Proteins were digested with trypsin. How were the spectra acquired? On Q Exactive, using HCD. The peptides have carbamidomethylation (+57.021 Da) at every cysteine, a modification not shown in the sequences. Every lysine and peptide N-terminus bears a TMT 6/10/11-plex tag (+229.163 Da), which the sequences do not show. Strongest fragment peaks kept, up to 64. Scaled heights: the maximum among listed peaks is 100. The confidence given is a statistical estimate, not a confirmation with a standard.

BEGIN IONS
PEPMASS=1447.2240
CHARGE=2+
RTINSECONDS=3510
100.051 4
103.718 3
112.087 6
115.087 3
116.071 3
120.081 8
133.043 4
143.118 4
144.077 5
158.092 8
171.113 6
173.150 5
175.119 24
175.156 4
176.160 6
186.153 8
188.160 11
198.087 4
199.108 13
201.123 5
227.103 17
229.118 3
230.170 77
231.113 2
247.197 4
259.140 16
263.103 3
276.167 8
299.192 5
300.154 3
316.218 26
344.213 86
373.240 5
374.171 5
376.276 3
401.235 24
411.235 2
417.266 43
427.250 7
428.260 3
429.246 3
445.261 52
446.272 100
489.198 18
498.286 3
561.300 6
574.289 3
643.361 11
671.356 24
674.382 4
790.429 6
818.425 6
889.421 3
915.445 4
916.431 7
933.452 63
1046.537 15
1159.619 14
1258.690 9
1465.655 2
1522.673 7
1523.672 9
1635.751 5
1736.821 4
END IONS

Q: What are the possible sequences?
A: NTPEFDILVIGGGATGCGCALDAVTR (99%)

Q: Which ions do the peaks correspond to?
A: 175.119 = y1 | 276.167 = y2 | 446.272 = y4 | 561.300 = y5 | 674.382 = y6 | 1465.655 = y15 | 1522.673 = y16 | 1635.751 = y17 | 344.213 = b1 | 445.261 = b2 | 671.356 = b4 | 818.425 = b5 | 933.452 = b6 | 1046.537 = b7 | 1159.619 = b8 | 1258.690 = b9 | 158.092 = y1-NH3 | 259.140 = y2-NH3 | 428.260 = y4-H2O | 429.246 = y4-NH3 | 427.250 = b2-H2O | 915.445 = b6-H2O | 916.431 = b6-NH3 | 316.218 = a1 | 417.266 = a2 | 643.361 = a4 | 790.429 = a5 | 143.118 = int IG-CO | 171.113 = int IG | 199.108 = int TP | 201.123 = int VT | 227.103 = int PE | 229.118 = int DI | 263.103 = int FD | 300.154 = int ALD | 374.171 = int PEF | 489.198 = int PEFD | 112.087 = immonium R-NH3 | 120.081 = immonium F | 133.043 = immonium C(cam) | 230.170 = whole tag | 1523.672 = y16 isotope

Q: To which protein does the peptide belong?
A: Glycerol-3-phosphate dehydrogenase, mitochondrial (Gpd2, Q64521), residues 66 to 91.

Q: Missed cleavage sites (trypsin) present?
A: Count: 0.

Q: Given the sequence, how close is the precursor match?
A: Against the calculated m/z of 1447.2229, the error is +0.8 ppm.

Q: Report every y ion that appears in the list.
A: y1, y2, y4, y5, y6, y15, y16 and y17.